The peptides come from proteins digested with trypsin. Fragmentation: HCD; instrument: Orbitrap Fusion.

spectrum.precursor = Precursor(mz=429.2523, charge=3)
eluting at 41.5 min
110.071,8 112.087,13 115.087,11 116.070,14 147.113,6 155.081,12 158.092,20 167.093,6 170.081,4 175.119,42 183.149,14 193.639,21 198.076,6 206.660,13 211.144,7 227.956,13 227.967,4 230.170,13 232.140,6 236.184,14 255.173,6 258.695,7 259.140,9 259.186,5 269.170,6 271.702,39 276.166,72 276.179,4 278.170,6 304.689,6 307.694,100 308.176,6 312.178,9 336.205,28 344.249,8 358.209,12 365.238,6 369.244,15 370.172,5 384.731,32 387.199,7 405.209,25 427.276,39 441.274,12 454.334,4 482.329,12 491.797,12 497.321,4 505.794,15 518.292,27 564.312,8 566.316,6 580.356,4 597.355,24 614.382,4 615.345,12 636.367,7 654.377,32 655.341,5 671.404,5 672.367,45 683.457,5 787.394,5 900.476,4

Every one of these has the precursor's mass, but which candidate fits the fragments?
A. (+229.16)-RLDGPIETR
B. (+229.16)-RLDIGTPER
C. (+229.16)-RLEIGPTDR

A, which is (+229.16)-RLDGPIETR.

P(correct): 99%
Matched peaks:
ion	m/z
R-17 immonium	112.087
internal-GP	155.081
y1-17	158.092
y1	175.119
internal-PI-28	183.149
b1^2	193.639
internal-PI	211.144
tag ion	230.170
y2-17	259.140
y2	276.166
b3^2	307.694
y5^2	308.176
b4^2	336.205
b5^2	384.731
y3-18	387.199
y3	405.209
b6^2	441.274
b2-17	482.329
b7^2	505.794
y4	518.292
b3-17	597.355
b3	614.382
y5	615.345
b4-17	654.377
y6-17	655.341
b4	671.404
y6	672.367
y7	787.394
y8	900.476